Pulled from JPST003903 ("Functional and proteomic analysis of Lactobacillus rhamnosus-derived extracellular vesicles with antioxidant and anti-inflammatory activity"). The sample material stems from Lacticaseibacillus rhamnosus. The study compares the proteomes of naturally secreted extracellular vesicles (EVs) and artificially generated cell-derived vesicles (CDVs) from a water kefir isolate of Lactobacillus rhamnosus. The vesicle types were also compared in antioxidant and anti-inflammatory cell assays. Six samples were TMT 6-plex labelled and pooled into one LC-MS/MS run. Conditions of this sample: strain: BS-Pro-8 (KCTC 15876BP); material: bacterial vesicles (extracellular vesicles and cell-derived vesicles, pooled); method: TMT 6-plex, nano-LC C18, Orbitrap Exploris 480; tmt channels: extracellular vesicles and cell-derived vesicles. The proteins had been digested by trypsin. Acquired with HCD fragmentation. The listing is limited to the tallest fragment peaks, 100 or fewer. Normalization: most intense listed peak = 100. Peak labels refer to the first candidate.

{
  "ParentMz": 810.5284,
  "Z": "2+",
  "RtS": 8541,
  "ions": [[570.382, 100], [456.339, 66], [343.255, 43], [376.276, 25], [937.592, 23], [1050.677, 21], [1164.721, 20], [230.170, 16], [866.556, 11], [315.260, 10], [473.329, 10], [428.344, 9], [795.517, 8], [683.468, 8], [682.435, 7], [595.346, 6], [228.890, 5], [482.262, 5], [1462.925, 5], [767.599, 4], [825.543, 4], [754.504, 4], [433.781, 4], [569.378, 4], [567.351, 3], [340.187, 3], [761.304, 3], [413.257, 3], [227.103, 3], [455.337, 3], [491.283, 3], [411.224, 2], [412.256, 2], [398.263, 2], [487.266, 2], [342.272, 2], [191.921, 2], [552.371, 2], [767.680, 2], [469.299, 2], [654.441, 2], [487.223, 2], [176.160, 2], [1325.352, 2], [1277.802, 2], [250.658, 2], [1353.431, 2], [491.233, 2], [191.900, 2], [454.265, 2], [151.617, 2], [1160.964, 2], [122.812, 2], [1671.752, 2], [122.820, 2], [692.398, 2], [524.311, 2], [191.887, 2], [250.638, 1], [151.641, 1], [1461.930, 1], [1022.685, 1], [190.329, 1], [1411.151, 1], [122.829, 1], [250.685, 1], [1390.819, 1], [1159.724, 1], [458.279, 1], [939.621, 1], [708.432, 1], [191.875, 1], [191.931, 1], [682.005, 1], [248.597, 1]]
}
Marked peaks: 227.103: internal PE; 230.170: tag ion; 315.260: a_1; 340.187: internal IPE; 343.255: b_1; 376.276: y_1; 411.224: internal PELA; 428.344: a_2; 456.339: b_2; 473.329: y_2; 482.262: internal PELAA; 552.371: y_3-H2O; 570.382: y_3; 595.346: internal PELAAL; 654.441: a_4; 682.435: b_4; 683.468: y_4; 754.504: y_5; 795.517: b_5; 825.543: y_6; 866.556: b_6; 937.592: b_7; 1022.685: a_8; 1050.677: b_8; 1164.721: y_9; 1277.802: y_10
Match: [TMT6plex]-LIPELAALPPK[TMT6plex] (99%)
PTMs: a TMT 6/10/11-plex tag on the N-terminus and a TMT 6/10/11-plex tag on K11
Chemical formula: C72[13C]8H136N14[15N]2O18
Calculated mass: 1619.0428 Da
Mass error: -0.3 ppm
Bonds covered: 9 of 10
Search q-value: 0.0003
Order not shown by the fragments: P3-E4